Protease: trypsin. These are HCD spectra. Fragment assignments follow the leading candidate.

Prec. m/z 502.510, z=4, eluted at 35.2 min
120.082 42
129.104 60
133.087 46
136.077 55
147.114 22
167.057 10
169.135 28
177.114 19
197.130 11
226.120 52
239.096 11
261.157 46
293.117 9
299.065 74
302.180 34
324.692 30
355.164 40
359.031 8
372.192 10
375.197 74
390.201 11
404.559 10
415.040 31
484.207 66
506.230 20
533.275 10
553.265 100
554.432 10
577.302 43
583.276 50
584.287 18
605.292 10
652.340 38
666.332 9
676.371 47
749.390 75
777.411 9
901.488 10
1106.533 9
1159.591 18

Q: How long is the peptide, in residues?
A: Number of residues: 17.

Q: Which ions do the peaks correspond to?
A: y1 +K at 147.114, y2 +N at 261.157, y3 +E at 390.201, y4 +Y at 553.265, y5 +V at 652.340, y6 +P at 749.390, y6(2+) at 375.197, y11(2+) at 666.332, b5 at 577.302, b6 +V at 676.371, b8 +PQ at 901.488, y1-H2O at 129.104, y3-H2O at 372.192, VP-CO internal at 169.135, VP internal at 197.130, PQ internal at 226.120, YE internal at 293.117, PQE internal at 355.164, PQEE internal at 484.207, VYEN internal at 506.230, PQEEV internal at 583.276, Imm-Y at 136.077

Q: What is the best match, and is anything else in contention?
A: VKEGYVPQEEVPVYENK
Assignment confidence: 99%

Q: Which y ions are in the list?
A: y1, y2, y3, y4, y5, y6 and y11.

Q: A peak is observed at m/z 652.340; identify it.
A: m/z 652.340 is identified as y5, representing the last 5 residues (VYENK), charge 1+.

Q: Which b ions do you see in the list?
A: b5, b6 and b8.